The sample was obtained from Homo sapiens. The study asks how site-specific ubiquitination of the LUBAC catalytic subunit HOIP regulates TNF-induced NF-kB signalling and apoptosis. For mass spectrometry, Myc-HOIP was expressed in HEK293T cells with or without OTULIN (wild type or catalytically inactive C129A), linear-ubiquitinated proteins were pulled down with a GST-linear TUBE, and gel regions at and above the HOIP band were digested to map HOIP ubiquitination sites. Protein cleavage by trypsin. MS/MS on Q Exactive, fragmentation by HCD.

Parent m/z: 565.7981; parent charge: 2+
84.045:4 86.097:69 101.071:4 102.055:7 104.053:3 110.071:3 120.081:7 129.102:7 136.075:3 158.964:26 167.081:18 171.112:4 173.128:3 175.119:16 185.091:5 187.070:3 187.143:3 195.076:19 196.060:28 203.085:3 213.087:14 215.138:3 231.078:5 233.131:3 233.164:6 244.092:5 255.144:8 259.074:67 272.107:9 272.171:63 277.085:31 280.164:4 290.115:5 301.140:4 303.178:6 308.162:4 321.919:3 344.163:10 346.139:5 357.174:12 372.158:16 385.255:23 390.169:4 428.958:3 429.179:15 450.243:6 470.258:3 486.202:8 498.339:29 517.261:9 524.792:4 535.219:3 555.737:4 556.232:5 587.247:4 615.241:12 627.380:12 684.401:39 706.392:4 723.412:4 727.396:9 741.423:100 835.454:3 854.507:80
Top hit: EM(ox)LGGEIIPR (prob. 99%)
PTMs: oxidation on M2
Theoretical neutral mass: 1129.5801 Da
Bond coverage: 8 of 9
Taxon: Homo sapiens
Precursor neutral mass: 1129.582 Da
Residues the ladder does not order: E1-M2
Annotated peaks:
mz,ion
175.119,y1
272.171,y2
385.255,y3
498.339,y4
627.380,y5
684.401,y6
741.423,y7
854.507,y8
277.085,b2
390.169,b3
255.144,y2-NH3
723.412,y7-H2O
213.087,b2-CH4SO
259.074,b2-H2O
372.158,b3-H2O
429.179,b4-H2O
486.202,b5-H2O
615.241,b6-H2O
102.055,a1
171.112,int. LG
187.070,int. GE
244.092,int. GGE
357.174,int. LGGE
84.045,immonium E-H2O
86.097,immonium L/I
104.053,immonium M